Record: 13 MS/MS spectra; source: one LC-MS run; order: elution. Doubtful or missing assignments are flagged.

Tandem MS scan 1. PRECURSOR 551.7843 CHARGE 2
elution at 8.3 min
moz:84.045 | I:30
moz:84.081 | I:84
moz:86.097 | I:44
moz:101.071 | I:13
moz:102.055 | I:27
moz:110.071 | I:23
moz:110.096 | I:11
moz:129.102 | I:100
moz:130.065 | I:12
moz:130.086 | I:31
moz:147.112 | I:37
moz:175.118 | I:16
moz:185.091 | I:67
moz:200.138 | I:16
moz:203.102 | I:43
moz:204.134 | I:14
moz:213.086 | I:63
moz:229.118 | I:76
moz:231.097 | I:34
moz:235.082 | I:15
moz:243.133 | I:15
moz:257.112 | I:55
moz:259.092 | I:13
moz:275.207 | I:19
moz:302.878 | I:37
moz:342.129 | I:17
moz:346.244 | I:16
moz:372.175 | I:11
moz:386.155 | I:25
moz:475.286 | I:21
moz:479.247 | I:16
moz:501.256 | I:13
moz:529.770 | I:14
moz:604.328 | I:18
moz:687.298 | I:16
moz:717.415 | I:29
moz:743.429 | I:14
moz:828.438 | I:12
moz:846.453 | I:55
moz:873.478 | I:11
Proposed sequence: (+26)-TEELEEAKK
Posterior probability: 35%
Observed mass: 1101.554 Da
Explained peaks:
* 84.05 = imm. E-H2O
* 84.08 = imm. K-NH3
* 86.10 = imm. L/I
* 102.06 = imm. E
* 129.10 = y1-H2O+
* 130.09 = y1-NH3+
* 147.11 = y1+
* 229.12 = a2+
* 257.11 = b2+
* 275.21 = y2+
* 346.24 = y3+
* 372.18 = internal-EEL
* 386.16 = b3+
* 475.29 = y4+
* 479.25 = y8-H2O++
* 604.33 = y5+
* 717.42 = y6+
* 828.44 = y7-H2O+
* 846.45 = y7+

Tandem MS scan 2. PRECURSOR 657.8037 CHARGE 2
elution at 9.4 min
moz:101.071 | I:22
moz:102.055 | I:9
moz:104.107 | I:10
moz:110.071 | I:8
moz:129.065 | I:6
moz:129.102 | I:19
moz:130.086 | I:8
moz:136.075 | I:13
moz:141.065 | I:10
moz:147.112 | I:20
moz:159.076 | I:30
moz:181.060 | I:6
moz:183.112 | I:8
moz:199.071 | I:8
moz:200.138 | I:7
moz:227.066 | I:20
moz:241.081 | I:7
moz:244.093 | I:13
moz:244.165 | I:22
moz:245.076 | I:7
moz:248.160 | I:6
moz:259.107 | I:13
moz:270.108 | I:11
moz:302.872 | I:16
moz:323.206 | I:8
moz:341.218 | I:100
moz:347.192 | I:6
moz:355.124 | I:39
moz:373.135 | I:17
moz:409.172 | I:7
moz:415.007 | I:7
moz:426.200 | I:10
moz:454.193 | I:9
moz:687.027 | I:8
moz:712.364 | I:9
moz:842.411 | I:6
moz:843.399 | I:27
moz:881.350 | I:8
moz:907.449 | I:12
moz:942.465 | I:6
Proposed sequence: EDQVMQQN(deam)PPK
Posterior probability: 55%
Alternative assignments: EDQVMQ(deam)QNPPK (prob. 25%); EDQVMQQ(deam)NPPK (prob. 20%)
Observed mass: 1313.593 Da
Explained peaks (top candidate):
* 101.07 = imm. Q
* 102.06 = a1+
* 129.10 = y1-H2O+
* 130.09 = y1-NH3+
* 147.11 = y1+
* 227.07 = b2-H2O+
* 244.09 = internal-DQ
* 244.17 = y2+
* 245.08 = b2+
* 323.21 = y3-H2O+
* 341.22 = y3+
* 355.12 = b3-H2O+
* 373.14 = b3+
* 454.19 = b4-H2O+
* 712.36 = y6+
* 843.40 = y7+
* 942.47 = y8+

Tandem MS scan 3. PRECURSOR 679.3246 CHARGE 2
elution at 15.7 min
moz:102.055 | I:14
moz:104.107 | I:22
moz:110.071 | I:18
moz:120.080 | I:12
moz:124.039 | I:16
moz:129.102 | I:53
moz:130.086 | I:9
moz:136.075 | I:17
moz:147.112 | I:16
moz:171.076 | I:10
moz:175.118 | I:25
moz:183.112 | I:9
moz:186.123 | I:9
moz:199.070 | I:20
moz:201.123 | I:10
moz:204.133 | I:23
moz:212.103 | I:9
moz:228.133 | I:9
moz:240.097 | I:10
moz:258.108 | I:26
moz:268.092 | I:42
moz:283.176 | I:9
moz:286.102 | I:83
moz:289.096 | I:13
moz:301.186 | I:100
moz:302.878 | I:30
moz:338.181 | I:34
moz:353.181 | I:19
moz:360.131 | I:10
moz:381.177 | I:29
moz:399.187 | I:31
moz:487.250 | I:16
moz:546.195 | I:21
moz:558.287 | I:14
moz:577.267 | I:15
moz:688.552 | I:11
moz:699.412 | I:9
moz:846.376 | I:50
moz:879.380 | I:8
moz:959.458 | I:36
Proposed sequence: (+26)-DGSLIC(cam)QAGEPGK
Posterior probability: 85%
Observed mass: 1356.635 Da
Residues whose order the peaks leave open: D1-G2, C6-Q7, G9-E10
Explained peaks:
* 102.06 = imm. E
* 129.10 = y1-H2O+
* 130.09 = y1-NH3+
* 147.11 = y1+
* 171.08 = a2+
* 183.11 = internal-SL-H2O
* 186.12 = y2-H2O+
* 199.07 = b2+
* 201.12 = internal-SL
* 204.13 = y2+
* 258.11 = a3+
* 268.09 = b3-H2O+
* 283.18 = y3-H2O+
* 286.10 = b3+
* 289.10 = internal-C(cam)Q
* 301.19 = y3+
* 360.13 = internal-C(cam)QA
* 381.18 = b4-H2O+
* 399.19 = b4+
* 487.25 = y5+
* 558.29 = y6+
* 846.38 = y8+
* 959.46 = y9+

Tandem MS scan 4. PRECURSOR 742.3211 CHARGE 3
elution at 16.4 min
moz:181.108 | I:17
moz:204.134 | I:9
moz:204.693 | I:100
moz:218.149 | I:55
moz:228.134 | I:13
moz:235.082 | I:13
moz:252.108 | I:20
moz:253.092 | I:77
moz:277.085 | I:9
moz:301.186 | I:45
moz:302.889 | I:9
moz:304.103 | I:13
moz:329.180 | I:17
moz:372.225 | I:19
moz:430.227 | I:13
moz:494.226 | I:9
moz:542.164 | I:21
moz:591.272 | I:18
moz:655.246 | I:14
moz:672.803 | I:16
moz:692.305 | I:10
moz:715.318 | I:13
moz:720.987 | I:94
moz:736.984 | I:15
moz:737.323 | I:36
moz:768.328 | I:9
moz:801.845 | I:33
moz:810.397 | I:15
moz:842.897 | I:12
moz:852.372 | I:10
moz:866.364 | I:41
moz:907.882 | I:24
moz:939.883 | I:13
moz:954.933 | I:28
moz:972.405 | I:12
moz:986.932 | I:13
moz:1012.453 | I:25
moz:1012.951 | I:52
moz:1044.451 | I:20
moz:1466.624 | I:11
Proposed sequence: HDC(pam)DLLREQYEEEM(ox)EAK
Posterior probability: 75%
Observed mass: 2223.941 Da
Explained peaks:
* 218.15 = y2+
* 235.08 = b2-H2O+
* 253.09 = b2+
* 277.09 = internal-EM(ox)
* 329.18 = y3-H2O+
* 430.23 = y4-CH4SO+
* 494.23 = y4+
* 542.16 = b4+
* 591.27 = b9++
* 655.25 = b5+
* 672.80 = b10++
* 720.99 = parent-CH4SO+++
* 737.32 = b11++
* 768.33 = b6+
* 801.85 = b12++
* 866.36 = b13++
* 939.88 = b14++
* 954.93 = y15-CH4SO++
* 986.93 = y15++
* 1012.45 = y16-CH4SO++
* 1012.95 = y16-CH4SO++ 13C
* 1044.45 = y16++

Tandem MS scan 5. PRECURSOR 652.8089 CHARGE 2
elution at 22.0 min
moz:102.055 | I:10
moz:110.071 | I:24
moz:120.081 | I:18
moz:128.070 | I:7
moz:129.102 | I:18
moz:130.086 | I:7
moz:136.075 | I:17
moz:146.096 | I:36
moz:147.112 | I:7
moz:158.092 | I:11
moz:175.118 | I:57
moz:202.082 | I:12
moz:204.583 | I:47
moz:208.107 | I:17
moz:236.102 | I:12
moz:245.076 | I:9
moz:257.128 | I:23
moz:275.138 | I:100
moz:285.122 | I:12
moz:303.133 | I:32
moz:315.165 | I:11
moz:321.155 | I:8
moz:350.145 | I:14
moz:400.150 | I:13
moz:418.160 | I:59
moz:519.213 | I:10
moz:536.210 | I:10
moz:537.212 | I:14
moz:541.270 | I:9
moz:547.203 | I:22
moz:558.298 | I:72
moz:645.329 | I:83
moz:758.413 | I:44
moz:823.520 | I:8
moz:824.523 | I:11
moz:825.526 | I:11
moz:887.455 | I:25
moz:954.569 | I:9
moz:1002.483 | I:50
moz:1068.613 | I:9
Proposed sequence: (+26)-EFDELSPSAQR
Posterior probability: 85%
Observed mass: 1303.603 Da
Residues whose order the peaks leave open: E1-F2, P7-Q10
Explained peaks:
* 102.06 = imm. E
* 120.08 = imm. F
* 128.07 = a1+
* 158.09 = y1-NH3+
* 175.12 = y1+
* 245.08 = internal-DE
* 275.14 = a2+
* 285.12 = b2-H2O+
* 303.13 = b2+
* 400.15 = b3-H2O+
* 418.16 = b3+
* 541.27 = y5-NH3+
* 547.20 = b4+
* 558.30 = y5+
* 645.33 = y6+
* 758.41 = y7+
* 887.46 = y8+
* 1002.48 = y9+

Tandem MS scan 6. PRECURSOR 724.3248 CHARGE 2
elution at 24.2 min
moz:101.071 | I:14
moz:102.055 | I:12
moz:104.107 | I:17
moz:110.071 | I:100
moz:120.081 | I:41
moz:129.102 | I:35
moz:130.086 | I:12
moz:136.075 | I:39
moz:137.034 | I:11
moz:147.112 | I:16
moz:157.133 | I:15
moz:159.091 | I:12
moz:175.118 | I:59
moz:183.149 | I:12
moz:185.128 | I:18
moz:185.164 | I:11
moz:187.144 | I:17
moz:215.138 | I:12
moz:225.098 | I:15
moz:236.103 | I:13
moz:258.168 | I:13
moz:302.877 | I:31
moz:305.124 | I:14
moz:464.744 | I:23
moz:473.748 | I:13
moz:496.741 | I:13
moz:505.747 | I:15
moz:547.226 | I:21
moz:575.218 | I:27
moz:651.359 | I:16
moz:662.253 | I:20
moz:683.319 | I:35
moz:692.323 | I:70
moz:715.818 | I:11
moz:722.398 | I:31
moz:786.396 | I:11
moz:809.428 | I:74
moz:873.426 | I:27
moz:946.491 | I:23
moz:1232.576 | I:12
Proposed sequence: no confident match
Observed mass: 1446.635 Da

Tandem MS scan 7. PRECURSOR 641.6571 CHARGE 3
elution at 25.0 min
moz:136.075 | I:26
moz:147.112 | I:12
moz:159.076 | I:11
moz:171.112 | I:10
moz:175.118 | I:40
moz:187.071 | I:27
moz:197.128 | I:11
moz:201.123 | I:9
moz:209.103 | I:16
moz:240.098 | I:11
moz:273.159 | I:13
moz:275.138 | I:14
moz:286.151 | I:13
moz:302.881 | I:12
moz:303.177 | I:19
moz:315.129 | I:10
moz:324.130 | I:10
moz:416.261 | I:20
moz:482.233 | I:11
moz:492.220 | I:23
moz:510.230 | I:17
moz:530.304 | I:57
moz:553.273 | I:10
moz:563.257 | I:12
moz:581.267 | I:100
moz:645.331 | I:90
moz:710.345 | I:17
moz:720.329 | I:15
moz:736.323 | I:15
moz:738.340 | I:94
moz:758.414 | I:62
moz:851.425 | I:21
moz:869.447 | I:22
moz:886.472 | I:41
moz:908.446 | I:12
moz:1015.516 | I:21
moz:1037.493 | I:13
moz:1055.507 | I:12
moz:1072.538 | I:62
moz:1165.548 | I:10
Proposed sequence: HADTVAE(me)LGEQIDNLQR
Posterior probability: 75%
Alternative assignments: HAD(me)TVAELGEQIDNLQR (prob. 10%)
Observed mass: 1921.949 Da
Explained peaks (top candidate):
* 159.08 = internal-AD-CO
* 171.11 = internal-VA
* 175.12 = y1+
* 187.07 = internal-AD
* 201.12 = internal-TV
* 209.10 = b2+
* 286.15 = y2-NH3+
* 303.18 = y2+
* 315.13 = internal-GEQ
* 324.13 = b3+
* 416.26 = y3+
* 530.30 = y4+
* 645.33 = y5+
* 710.35 = a7+
* 720.33 = b7-H2O+
* 738.34 = b7+
* 758.41 = y6+
* 851.43 = b8+
* 869.45 = y7-NH3+
* 886.47 = y7+
* 908.45 = b9+
* 1015.52 = y8+
* 1037.49 = b10+
* 1055.51 = y9-NH3+
* 1072.54 = y9+
* 1165.55 = b11+

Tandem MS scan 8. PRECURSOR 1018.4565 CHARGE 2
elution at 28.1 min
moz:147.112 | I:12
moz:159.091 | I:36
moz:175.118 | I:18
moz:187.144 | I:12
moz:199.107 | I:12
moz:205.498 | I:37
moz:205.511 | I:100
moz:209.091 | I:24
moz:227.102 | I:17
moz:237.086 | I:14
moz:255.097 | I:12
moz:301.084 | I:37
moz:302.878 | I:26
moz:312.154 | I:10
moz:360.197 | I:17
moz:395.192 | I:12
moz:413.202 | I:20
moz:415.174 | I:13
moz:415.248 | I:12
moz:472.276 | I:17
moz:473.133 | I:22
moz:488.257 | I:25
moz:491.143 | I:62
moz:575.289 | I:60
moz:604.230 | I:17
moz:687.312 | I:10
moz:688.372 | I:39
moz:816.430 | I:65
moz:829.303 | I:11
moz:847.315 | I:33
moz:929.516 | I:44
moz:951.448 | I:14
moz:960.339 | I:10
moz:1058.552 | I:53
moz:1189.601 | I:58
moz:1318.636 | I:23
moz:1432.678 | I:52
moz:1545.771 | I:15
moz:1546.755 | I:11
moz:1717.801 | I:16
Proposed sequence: (ac)-M(ox)EGDLNEMEIQLSQANR
Posterior probability: 60%
Observed mass: 2034.898 Da
Explained peaks:
* 175.12 = y1+
* 255.10 = b2-CH4SO+
* 301.08 = b2-H2O+
* 360.20 = y3+
* 473.13 = b4-H2O+
* 488.26 = y4+
* 491.14 = b4+
* 575.29 = y5+
* 604.23 = b5+
* 688.37 = y6+
* 816.43 = y7+
* 829.30 = b7-H2O+
* 847.32 = b7+
* 929.52 = y8+
* 960.34 = b8-H2O+
* 1058.55 = y9+
* 1189.60 = y10+
* 1318.64 = y11+
* 1432.68 = y12+
* 1545.77 = y13+
* 1717.80 = y15+

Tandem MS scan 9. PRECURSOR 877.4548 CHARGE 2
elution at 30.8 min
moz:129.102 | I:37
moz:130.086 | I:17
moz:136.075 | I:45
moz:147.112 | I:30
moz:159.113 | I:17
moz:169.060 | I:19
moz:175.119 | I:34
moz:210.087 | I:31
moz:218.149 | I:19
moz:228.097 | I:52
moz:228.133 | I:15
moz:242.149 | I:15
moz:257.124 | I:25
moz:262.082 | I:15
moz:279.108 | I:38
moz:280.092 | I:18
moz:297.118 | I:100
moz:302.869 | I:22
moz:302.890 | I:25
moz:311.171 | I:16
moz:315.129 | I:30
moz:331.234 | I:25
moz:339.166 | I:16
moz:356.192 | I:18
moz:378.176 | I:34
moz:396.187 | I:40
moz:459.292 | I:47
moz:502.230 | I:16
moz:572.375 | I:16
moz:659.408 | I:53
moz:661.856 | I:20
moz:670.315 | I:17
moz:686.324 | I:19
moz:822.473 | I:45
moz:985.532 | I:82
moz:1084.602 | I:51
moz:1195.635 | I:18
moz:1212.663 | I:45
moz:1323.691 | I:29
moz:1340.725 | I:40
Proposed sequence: (ac)-GQSVQQVYYSIGALAK
Posterior probability: 80%
Observed mass: 1752.895 Da
Explained peaks:
* 129.10 = y1-H2O+
* 130.09 = y1-NH3+
* 136.08 = imm. Y
* 147.11 = y1+
* 210.09 = b2-H2O+
* 218.15 = y2+
* 228.10 = b2+
* 228.13 = internal-VQ
* 242.15 = internal-IGA
* 257.12 = internal-QQ
* 297.12 = b3-H2O+
* 315.13 = b3+
* 331.23 = y3+
* 356.19 = internal-VQQ
* 396.19 = b4-H2O+
* 459.29 = y5+
* 572.38 = y6+
* 659.41 = y7+
* 661.86 = y12-H2O++
* 670.32 = b6+
* 822.47 = y8+
* 985.53 = y9+
* 1084.60 = y10+
* 1195.64 = y11-NH3+
* 1212.66 = y11+
* 1323.69 = y12-NH3+
* 1340.73 = y12+

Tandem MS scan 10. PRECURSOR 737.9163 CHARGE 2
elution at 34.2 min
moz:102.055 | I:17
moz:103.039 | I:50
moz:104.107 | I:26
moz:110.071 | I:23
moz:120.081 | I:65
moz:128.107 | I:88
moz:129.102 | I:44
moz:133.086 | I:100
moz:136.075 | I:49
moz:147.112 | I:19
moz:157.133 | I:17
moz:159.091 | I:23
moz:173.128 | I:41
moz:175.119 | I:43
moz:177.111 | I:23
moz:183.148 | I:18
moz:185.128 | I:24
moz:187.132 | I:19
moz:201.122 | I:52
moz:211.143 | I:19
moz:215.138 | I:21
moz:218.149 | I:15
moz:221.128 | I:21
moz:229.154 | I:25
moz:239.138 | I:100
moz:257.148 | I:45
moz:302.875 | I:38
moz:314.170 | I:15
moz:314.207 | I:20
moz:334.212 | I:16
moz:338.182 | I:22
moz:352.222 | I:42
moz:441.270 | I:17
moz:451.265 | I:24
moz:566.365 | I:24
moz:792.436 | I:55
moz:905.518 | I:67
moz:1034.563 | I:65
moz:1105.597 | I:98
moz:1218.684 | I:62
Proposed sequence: (ac)-LTLAELNQVLYR
Posterior probability: 80%
Observed mass: 1473.818 Da
Explained peaks:
* 102.06 = imm. E
* 128.11 = a1+
* 136.08 = imm. Y
* 157.13 = internal-LA-CO
* 175.12 = y1+
* 185.13 = internal-LA
* 215.14 = internal-TL
* 229.15 = a2+
* 239.14 = b2-H2O+
* 257.15 = b2+
* 314.17 = internal-LAE
* 338.18 = y2+
* 352.22 = b3-H2O+
* 441.27 = b4+
* 451.27 = y3+
* 792.44 = y6+
* 905.52 = y7+
* 1034.56 = y8+
* 1105.60 = y9+
* 1218.68 = y10+

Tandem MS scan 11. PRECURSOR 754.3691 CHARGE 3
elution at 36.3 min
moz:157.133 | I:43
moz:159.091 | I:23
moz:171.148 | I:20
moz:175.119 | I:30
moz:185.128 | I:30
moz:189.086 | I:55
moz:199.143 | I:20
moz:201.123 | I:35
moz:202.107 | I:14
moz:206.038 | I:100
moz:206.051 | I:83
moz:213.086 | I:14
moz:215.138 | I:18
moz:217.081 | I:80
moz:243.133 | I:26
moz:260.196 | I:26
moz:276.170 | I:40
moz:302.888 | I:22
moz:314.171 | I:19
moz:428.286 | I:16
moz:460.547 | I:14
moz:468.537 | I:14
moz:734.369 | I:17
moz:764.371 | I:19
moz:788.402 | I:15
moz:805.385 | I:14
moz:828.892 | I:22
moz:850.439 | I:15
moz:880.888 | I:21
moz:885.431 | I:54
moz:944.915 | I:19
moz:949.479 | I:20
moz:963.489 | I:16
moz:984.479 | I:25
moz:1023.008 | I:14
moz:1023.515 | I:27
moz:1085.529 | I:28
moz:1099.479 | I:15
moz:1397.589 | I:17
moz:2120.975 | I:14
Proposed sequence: SEFKLELDDVTSNMEQIIK and a sodium ion in place of a proton (+21.982 Da), position not fixed by the fragments
Posterior probability: 90%
Observed mass: 2260.085 Da
Explained peaks:
* 189.09 = a2+
* 217.08 = b2+
* 260.20 = y2+
* 734.37 = b6+
* 764.37 = y13++
* 805.39 = b14++
* 828.89 = y14++
* 880.89 = b15++
* 885.43 = y15++
* 944.92 = b16++
* 949.48 = y16++
* 984.48 = y8+
* 1023.01 = y17++
* 1023.52 = y17++ 13C
* 1085.53 = y9+

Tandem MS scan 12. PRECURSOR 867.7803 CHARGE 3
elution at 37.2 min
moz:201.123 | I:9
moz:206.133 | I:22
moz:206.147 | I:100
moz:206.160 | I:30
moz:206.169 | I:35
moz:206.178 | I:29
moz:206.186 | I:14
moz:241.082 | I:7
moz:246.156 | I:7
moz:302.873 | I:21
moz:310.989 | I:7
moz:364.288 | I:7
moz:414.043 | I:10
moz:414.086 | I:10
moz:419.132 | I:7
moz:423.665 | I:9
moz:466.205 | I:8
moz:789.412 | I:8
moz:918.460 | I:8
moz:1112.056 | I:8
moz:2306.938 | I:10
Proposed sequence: LSGGHSLHETSTVLVETVTKSSSSR isolated at M+2
Posterior probability: 45%
Observed mass: 2600.319 Da (M+2 peak)
Explained peaks:
* 201.12 = b2+
* 789.41 = b8+
* 918.46 = b9+

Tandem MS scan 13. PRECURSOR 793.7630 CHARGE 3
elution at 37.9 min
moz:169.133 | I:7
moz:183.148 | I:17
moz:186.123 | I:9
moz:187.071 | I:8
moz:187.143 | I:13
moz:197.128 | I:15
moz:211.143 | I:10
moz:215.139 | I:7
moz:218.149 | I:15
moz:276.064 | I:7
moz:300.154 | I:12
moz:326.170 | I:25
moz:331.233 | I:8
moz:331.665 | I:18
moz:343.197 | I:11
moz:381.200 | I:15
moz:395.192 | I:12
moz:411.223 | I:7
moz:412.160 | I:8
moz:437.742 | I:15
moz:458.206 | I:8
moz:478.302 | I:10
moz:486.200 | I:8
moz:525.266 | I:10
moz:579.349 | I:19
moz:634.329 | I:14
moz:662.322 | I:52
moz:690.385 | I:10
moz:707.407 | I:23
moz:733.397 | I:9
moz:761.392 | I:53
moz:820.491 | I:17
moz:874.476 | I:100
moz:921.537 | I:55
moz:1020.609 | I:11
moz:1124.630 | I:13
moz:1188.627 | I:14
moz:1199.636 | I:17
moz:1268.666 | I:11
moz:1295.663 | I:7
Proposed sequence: (+26)-IGVDNHVLPLDC(cam)VTLQTFLAK
Posterior probability: 85%
Observed mass: 2378.267 Da
Residues whose order the peaks leave open: I1-G2, V3-D4, P9-L10, A20-K21
Explained peaks:
* 169.13 = a2+
* 183.15 = internal-LP-CO
* 187.14 = internal-TL-CO
* 197.13 = b2+
* 211.14 = internal-LP
* 215.14 = internal-TL
* 218.15 = y2+
* 276.06 = internal-DC(cam)
* 326.17 = internal-PLD
* 331.23 = y3+
* 331.67 = b6++
* 343.20 = internal-TLQ
* 381.20 = b7++
* 411.22 = b4+
* 437.74 = b8++
* 478.30 = y4+
* 486.20 = internal-PLDC(cam)
* 525.27 = b5+
* 579.35 = y5+
* 634.33 = a6+
* 662.32 = b6+
* 690.39 = y6-NH3+
* 707.41 = y6+
* 733.40 = a7+
* 761.39 = b7+
* 820.49 = y7+
* 874.48 = b8+
* 921.54 = y8+
* 1020.61 = y9+
* 1199.64 = b11+
* 1295.66 = y11+

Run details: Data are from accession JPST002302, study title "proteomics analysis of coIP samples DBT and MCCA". Species of origin: Mus musculus. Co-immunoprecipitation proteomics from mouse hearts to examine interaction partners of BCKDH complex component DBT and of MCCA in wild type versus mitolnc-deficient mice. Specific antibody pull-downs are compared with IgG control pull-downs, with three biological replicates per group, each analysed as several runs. Recorded for this sample: treatment: anti-MCCA antibody pull-down. The protease here was trypsin. Precursors were fragmented using HCD; instrument: Q Exactive.